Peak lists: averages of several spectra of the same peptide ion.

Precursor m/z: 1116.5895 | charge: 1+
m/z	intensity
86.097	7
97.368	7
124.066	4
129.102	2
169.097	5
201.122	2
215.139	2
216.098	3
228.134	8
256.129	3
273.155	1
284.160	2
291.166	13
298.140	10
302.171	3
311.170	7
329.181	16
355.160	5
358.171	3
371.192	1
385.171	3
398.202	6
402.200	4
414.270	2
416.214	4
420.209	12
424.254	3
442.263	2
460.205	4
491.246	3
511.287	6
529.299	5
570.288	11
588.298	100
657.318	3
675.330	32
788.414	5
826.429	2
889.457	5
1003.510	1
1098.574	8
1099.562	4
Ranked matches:
  LNTLSPAEGSK - 99%
Mods: none | Calculated monoisotopic mass: 1115.5823 Da | Share of listed intensity explained: 89% | Backbone bonds with an ion: 8 of 10 | Source protein: Large ribosomal subunit protein uL15 (rplO, P02413) | Position in protein: 3-13 | Taxon: Escherichia coli | Order taken from the database: G9-K11
Annotation:
291.166: y(3)
420.209: y(4)
491.246: y(5)
588.298: y(6)
675.330: y(7)
788.414: y(8)
889.457: y(9)
1003.510: y(10)
228.134: b(2)
329.181: b(3)
442.263: b(4)
529.299: b(5)
826.429: b(8)
129.102: y(1)-18
273.155: y(3)-18
402.200: y(4)-18
570.288: y(6)-18
657.318: y(7)-18
511.287: b(5)-18
414.270: a(4)
1098.574: precursor-18
1099.562: precursor-17
169.097: internal-PA
201.122: internal-LS
215.139: internal-TL
216.098: internal-NT
256.129: internal-SPA
284.160: internal-TLS-18
298.140: internal-PAE
302.171: internal-TLS
355.160: internal-PAEG
385.171: internal-SPAE
416.214: internal-NTLS
86.097: immonium L/I

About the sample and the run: The sample was obtained from Escherichia coli. Ions fragmented via HCD.